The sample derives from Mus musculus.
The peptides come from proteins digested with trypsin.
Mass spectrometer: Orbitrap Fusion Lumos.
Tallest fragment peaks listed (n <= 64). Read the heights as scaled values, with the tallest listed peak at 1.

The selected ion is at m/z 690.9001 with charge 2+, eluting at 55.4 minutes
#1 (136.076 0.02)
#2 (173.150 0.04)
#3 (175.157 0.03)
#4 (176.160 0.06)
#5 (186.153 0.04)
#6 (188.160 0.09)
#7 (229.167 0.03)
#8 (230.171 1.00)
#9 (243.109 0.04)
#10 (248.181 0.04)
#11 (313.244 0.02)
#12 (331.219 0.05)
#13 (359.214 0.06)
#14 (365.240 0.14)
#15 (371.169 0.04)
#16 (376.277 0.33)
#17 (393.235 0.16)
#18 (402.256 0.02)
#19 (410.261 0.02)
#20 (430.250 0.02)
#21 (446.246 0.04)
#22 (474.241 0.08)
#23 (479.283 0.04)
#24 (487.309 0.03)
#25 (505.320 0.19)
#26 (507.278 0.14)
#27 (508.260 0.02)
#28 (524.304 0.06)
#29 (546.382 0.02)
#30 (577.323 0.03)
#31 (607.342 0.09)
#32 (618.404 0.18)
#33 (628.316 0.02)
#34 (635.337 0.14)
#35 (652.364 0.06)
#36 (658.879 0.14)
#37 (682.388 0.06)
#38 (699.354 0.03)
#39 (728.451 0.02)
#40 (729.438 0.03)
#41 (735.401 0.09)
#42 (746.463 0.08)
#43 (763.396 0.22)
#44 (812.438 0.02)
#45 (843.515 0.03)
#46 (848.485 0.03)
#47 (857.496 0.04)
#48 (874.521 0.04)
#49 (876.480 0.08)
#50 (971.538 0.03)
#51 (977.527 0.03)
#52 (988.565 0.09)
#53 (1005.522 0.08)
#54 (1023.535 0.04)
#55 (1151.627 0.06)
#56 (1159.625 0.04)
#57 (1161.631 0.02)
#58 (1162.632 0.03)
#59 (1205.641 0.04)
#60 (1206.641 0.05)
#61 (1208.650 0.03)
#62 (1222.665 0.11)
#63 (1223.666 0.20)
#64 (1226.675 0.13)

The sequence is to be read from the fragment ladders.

From precursor m/z 690.9001 and charge 2+, the neutral mass comes to 1379.786 Da.

The y series is read from the C-terminus and starts from water plus a proton (19.018):
y1 376.277: +357.259 = K(+229.16)
y2 505.320: +129.043 = E
y3 618.404: +113.084 = L/I
y4 746.463: +128.059 = Q
y5 874.521: +128.058 = Q
y6 988.565: +114.044 = N
Gap from the last y ion to MH+: 392.23 = Y with the terminal +229.16

b series, reading in from the N-terminus, initial value a proton (1.007):
b1 393.235: +392.228 = Y with the terminal +229.16
b2 507.278: +114.043 = N
b3 635.337: +128.059 = Q
b4 763.396: +128.059 = Q
b5 876.480: +113.084 = L/I
b6 1005.522: +129.042 = E
MH+ - H2O - last b ion: 357.26 = K(+229.16)

Peptide: [TMT6plex]-YNQQLEK[TMT6plex] | calculated mass: 1379.781 Da. Telling L from I takes more than these masses.

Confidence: 0.99
Explained peaks: 376.277 (y(1)+) | 505.320 (y(2)+) | 618.404 (y(3)+) | 746.463 (y(4)+) | 874.521 (y(5)+) | 988.565 (y(6)+) | 393.235 (b(1)+) | 507.278 (b(2)+) | 635.337 (b(3)+) | 763.396 (b(4)+) | 876.480 (b(5)+) | 1005.522 (b(6)+) | 487.309 (y(2)-H2O+) | 728.451 (y(4)-H2O+) | 729.438 (y(4)-NH3+) | 857.496 (y(5)-NH3+) | 971.538 (y(6)-NH3+) | 365.240 (a(1)+) | 479.283 (a(2)+) | 607.342 (a(3)+) | 735.401 (a(4)+) | 848.485 (a(5)+) | 977.527 (a(6)+) | 682.388 (parent-NH3++) | 243.109 (NQ internal) | 371.169 (NQQ internal) | 136.076 (imm(Y)) | 230.171 (intact tag)